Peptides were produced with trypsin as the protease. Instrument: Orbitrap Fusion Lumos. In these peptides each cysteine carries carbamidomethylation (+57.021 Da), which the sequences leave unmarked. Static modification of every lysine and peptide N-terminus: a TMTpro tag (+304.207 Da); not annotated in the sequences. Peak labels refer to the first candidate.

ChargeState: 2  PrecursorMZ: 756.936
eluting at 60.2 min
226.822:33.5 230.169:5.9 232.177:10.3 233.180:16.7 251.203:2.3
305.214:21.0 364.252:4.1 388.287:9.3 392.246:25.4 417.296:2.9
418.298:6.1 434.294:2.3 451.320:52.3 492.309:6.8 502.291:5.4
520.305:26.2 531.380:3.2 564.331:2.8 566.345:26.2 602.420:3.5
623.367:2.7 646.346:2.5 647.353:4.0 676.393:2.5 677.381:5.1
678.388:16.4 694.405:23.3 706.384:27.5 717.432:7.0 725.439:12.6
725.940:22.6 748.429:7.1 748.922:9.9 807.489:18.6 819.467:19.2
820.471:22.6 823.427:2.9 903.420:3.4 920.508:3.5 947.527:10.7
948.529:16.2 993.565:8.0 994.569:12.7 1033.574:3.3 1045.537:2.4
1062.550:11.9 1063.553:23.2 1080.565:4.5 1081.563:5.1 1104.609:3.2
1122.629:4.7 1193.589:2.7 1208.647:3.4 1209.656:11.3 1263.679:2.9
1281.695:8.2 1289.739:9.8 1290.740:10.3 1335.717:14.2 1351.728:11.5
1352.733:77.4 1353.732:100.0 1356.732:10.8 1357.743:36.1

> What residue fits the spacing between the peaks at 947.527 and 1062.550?
Difference 115.023, in line with aspartate (D) (residue mass 115.027).

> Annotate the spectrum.
451.32  y(1) +K
566.35  y(2) +D
694.41  y(3) +Q
807.49  y(4) +L
993.57  y(5) +W
392.25  b(1) +S
520.31  b(2) +Q
706.38  b(3) +W
819.47  b(4) +L
947.53  b(5) +Q
1062.55  b(6) +D
434.29  y(1)-NH3
676.39  y(3)-H2O
677.38  y(3)-NH3
1104.61  y(6)-NH3
502.29  b(2)-H2O
364.25  a(1)
492.31  a(2)
678.39  a(3)
748.43  p-NH3²⁺
305.21  intact tag

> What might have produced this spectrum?
SQWLQDK (0.99)

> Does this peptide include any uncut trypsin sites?
None present.

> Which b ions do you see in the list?
b1, b2, b3, b4, b5 and b6.